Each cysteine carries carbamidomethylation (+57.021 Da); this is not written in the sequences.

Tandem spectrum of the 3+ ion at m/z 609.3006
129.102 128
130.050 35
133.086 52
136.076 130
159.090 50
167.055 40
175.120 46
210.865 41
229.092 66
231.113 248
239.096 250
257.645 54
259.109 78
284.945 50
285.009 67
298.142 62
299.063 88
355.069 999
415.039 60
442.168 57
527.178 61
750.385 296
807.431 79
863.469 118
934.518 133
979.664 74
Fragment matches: 175.120 is y1 +R, 750.385 is y6, 863.469 is y7 +L, 934.518 is y8 +A, 259.109 is b2 +(-17.03)-QF, 231.113 is a2, 136.076 is imm(Y)
Possible identities:
1. (-17.03)-QFNNLYEALGENFKR (confidence 0.90)
Mods: cyclisation to pyroglutamate on the N-terminus
Molecular formula: C83H120N22O25
Calculated mass: 1824.8795 Da
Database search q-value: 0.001
Neutral mass: 1824.880 Da

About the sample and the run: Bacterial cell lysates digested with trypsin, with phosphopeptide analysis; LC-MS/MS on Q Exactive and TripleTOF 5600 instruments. The digestion used trypsin.